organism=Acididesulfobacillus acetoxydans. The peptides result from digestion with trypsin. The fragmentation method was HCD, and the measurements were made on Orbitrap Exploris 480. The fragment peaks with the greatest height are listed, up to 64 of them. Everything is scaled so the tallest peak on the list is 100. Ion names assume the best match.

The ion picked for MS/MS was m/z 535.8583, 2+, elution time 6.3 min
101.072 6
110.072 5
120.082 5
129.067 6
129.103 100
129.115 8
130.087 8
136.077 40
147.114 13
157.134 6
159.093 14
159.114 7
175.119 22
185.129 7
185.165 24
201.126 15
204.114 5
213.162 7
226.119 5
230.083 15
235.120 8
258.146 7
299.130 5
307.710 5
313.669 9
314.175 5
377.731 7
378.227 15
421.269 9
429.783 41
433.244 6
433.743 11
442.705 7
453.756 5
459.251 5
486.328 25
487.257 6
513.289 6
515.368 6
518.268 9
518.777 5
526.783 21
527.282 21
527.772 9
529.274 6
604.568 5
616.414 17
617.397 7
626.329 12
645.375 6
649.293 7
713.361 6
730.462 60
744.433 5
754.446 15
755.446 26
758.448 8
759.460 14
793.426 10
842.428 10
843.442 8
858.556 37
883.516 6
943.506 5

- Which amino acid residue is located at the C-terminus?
  Arginine, written R.

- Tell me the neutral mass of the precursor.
  Applying (m/z − 1.00728) × 2 yields 1069.702 Da.

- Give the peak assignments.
  imm R at 129.115; y1 at 175.119; a2 at 185.165; b2 at 213.162; y7-NH3²⁺ at 421.269; y7²⁺ at 429.783; y8²⁺ at 486.328; y4 at 515.368; y5 at 616.414; y6 at 730.462; y7 at 858.556

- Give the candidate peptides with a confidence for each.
  VLKNTLVKR
Confidence in the match: secure, 99%

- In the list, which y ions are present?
  y1, y4, y5, y6, y7 and y8.